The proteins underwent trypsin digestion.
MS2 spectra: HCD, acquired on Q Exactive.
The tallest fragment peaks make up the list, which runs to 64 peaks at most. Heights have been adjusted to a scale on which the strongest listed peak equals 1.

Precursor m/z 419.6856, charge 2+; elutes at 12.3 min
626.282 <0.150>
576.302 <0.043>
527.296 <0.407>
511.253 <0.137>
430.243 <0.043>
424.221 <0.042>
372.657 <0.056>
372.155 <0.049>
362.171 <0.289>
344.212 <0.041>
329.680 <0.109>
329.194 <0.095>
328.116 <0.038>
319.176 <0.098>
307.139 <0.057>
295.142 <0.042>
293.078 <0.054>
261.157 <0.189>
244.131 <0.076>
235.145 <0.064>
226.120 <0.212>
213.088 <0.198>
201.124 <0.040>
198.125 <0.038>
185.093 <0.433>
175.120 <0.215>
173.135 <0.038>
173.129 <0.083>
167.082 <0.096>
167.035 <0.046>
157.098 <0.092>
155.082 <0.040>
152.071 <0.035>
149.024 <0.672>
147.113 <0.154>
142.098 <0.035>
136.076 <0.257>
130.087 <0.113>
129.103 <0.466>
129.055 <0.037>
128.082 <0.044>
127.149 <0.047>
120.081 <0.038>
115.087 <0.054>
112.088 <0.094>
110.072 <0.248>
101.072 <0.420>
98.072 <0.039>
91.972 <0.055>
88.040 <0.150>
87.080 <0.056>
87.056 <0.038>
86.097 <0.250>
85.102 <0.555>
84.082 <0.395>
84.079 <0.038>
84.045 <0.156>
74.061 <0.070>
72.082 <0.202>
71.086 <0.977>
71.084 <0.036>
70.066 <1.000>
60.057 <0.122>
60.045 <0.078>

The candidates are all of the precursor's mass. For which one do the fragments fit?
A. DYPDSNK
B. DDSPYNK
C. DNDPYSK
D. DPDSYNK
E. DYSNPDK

Answer: D
Totals of matched b and y ions: 3 for A, 4 for B, 2 for C, 8 for D and 2 for E.

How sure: 99%
Annotation: imm(S) 60.045, imm(P) 70.066, imm(K-NH3) 84.082, imm(N) 87.056, a1+ 88.040, y1-H2O+ 129.103, y1-NH3+ 130.087, imm(Y) 136.076, y1+ 147.113, a2+ 185.093, b2+ 213.088, y2-NH3+ 244.131, y2+ 261.157, b3+ 328.116, y6++ 362.171, y3+ 424.221, y4+ 511.253, y5+ 626.282